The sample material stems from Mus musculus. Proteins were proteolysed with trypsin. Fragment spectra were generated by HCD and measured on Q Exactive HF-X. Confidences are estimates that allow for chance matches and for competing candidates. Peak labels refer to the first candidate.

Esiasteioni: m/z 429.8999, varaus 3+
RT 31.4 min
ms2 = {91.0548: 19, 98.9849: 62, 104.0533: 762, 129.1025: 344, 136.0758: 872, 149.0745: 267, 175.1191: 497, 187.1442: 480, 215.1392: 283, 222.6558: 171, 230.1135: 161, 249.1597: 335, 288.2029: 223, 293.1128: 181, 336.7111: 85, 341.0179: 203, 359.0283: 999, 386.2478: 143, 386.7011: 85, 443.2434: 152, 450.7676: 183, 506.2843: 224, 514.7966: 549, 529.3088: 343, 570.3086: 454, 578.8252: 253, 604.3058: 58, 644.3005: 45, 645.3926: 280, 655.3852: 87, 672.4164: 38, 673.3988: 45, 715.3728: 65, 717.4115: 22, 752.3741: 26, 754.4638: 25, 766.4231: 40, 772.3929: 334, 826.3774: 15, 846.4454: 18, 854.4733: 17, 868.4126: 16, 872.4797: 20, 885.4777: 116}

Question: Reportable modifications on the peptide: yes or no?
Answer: Nope.

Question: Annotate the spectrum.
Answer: 104.05 M immonium, 175.12 y1, 222.66 y3²⁺, 336.71 y5²⁺, 386.25 y6²⁺, 450.77 y7²⁺, 506.28 y8-NH3²⁺, 514.80 y8²⁺, 570.31 y9-NH3²⁺, 578.83 y9²⁺, 655.39 y5-NH3, 672.42 y5, 754.46 y6-NH3, 826.38 b7-H2O

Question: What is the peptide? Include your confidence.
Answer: MQQEVVELRR
Match probability: 99%
Probable co-eluting peptide: LYELGGEPERK, 3+, precursor 430.89. Ions: 529.31 y4, 715.37 y6, 772.39 y7, 885.48 y8